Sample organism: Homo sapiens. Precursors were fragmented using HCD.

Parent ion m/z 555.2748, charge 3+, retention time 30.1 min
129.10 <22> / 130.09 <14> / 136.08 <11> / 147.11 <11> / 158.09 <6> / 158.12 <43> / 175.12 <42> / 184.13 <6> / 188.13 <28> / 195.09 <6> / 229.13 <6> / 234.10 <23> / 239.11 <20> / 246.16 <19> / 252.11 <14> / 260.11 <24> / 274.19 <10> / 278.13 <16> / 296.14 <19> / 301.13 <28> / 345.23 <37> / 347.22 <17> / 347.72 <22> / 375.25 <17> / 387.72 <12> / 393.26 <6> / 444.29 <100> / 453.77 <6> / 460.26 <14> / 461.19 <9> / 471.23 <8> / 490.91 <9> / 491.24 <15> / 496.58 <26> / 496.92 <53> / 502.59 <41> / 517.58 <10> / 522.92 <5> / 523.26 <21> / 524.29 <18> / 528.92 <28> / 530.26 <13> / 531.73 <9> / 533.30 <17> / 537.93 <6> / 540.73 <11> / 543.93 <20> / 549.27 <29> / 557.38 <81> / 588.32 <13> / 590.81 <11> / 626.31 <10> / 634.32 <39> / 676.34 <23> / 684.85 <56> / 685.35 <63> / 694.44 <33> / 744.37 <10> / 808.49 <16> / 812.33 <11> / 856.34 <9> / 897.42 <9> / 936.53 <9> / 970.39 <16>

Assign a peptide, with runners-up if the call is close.
  GTHTSDEQNHLVVAR, 99%

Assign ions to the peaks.
175.12  y1+
246.16  y2+
345.23  y3+
444.29  y4+
557.38  y5+
694.44  y6+
347.72  y6++
808.49  y7+
936.53  y8+
533.30  y9++
590.81  y10++
634.32  y11++
684.85  y12++
502.59  y13+++
296.14  b3+
856.34  b8+
970.39  b9+
158.09  y1-NH3+
229.13  y2-NH3+
460.26  y8-NH3++
524.29  y9-H2O++
676.34  y12-NH3++
744.37  y13-H2O++
278.13  b3-H2O+
549.27  precursor-H2O+++
239.11  internal TH
252.11  internal NH
685.35  y12++ iso1